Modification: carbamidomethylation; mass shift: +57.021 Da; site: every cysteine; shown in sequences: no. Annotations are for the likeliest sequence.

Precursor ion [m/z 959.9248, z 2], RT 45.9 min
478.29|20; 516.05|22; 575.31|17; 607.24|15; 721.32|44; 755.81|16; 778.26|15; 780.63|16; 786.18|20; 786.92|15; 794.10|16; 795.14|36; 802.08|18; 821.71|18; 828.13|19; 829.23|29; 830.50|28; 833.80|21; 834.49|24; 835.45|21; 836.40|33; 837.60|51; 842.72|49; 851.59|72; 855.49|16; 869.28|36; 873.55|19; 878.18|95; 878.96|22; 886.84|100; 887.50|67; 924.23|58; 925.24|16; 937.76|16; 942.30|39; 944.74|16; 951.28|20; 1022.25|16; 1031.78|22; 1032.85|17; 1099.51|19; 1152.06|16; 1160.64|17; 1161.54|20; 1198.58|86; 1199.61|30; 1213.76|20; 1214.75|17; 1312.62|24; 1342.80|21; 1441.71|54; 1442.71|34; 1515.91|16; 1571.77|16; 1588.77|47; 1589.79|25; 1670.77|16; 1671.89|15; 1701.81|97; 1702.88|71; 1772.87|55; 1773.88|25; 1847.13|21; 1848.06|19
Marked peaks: [(478.29, "y4"), (607.24, "y5 +E"), (721.32, "y6 +N"), (855.49, "b7"), (1099.51, "b9 +DE"), (1198.58, "b10 +V"), (1312.62, "b11 +N"), (1441.71, "b12 +E"), (1588.77, "b13 +F"), (795.14, "b13++"), (1701.81, "b14 +L"), (851.59, "b14++"), (1772.87, "b15 +A"), (1571.77, "b13-NH3"), (951.28, "parent-H2O++"), (1199.61, "b10 13C"), (1442.71, "b12 13C"), (1589.79, "b13 13C"), (1702.88, "b14 13C"), (1773.88, "b15 13C")]
Best hit: SFRGYDEDEVNEFLAQ
Posterior probability: 99%
Chemical formula: C84H119N21O31 | Monoisotopic mass: 1917.8381 Da | Precursor error: -1.6 ppm | Intensity explained: 40% | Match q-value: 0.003 | Organism: Bacillus subtilis | Observed mass: 1917.835 Da | Termini: one end was not made by the enzyme | Residues the ladder does not order: S1-E7, D8-E9

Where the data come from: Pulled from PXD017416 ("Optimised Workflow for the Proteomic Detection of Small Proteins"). Taxon: Bacillus subtilis subsp. subtilis str. 168. The sample: strain: 168 trp+; material: cells (intracellular proteins); extract: Lys-C digest; method: LTQ Orbitrap Elite, CID. Spectra were acquired by CID fragmentation. Fragment masses are of low resolution, good to about 0.5 m/z.